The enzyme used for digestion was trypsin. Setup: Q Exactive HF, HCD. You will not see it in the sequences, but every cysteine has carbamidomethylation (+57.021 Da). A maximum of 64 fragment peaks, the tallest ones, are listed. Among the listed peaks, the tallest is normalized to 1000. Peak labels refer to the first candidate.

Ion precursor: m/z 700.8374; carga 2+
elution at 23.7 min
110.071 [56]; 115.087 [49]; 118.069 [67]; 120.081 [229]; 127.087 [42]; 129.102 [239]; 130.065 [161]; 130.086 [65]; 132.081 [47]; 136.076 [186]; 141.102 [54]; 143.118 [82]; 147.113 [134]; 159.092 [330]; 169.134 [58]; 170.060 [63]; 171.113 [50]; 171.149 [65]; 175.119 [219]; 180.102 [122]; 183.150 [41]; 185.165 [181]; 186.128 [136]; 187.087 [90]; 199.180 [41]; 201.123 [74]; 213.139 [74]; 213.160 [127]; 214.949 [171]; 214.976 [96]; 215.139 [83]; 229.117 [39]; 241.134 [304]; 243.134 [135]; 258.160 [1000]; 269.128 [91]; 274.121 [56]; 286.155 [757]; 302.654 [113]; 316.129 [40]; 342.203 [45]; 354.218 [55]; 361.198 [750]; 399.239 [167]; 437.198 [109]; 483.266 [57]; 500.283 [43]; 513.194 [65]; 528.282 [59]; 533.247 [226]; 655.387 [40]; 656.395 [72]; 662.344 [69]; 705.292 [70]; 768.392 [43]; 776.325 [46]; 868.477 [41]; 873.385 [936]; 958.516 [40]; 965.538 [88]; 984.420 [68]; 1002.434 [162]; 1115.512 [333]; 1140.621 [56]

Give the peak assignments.
175.12 y1, 361.20 y2, 533.25 y4, 705.29 y6, 873.39 y8, 437.20 y8++, 1002.43 y9, 1115.51 y10, 286.16 b2, 399.24 b3, 528.28 b4, 984.42 y9-H2O, 258.16 a2, 185.17 internal VL-CO, 213.16 internal VL, 215.14 internal LE-CO, 243.13 internal LE, 342.20 internal VLE, 513.19 internal PAGDGD, 159.09 immonium W

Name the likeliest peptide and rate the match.
WVLEPAGDGDWR
Match confidence: high, 99%

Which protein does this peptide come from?
FHA domain-containing protein (LOC100835270, I1INP0), residues 81 to 92.